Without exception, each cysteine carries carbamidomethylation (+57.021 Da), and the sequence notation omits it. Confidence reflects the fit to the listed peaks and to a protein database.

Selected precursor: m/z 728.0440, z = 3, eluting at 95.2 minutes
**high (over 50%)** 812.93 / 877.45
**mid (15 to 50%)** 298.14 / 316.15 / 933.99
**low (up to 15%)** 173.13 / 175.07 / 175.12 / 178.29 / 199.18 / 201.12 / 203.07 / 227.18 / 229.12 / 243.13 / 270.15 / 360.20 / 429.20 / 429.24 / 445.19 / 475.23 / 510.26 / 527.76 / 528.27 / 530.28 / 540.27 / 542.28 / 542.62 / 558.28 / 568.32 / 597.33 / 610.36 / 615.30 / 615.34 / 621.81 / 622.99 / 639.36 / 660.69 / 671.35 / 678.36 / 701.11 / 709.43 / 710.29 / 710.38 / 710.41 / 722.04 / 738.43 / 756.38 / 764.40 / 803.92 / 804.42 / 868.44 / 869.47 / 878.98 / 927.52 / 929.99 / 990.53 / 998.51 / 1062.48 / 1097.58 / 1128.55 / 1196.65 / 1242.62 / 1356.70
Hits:
* DSLLEPTETVVEMVAE[+14.0157]LHR | 0.85
* other | 0.15
Formula: C94H156N24O33S
Theoretical neutral mass: 2181.0987 Da
Precursor error: +5.2 ppm
Cleavages seen: 14 of 18
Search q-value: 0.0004
Protein's organism: Escherichia coli
Observed mass: 2181.110 Da
Stretches of unproven order: D1-S2, E8-T9, E16-H18
Annotation: 175.12 y1, 568.32 y4, 639.36 y5, 738.43 y6, 869.47 y7, 998.51 y8, 1097.58 y9, 1196.65 y10, 764.40 y13++, 812.93 y14++, 877.45 y15++, 933.99 y16++, 622.99 y16+++, 990.53 y17++, 660.69 y17+++, 203.07 b2, 316.15 b3, 429.24 b4, 558.28 b5, 756.38 b7, 803.92 y14-H2O++, 868.44 y15-H2O++, 298.14 b3-H2O, 540.27 b5-H2O, 175.07 a2, 530.28 a5, 722.04 prec-H2O+++, 173.13 internal-SL-CO, 199.18 internal-LL-CO, 201.12 internal-SL, 227.18 internal-LL, 229.12 internal-VE, 243.13 internal-LE, 429.20 internal-PTET, 528.27 internal-PTETV, 804.42 y14-H2O++ iso1

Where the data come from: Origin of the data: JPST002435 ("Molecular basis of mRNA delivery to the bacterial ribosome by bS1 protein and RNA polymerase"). Organism(s): Escherichia coli. Sample conditions: fraction: peptide SEC fraction 7. Peptides were produced with trypsin as the protease. Data were collected with HCD fragmentation on Orbitrap Fusion Lumos.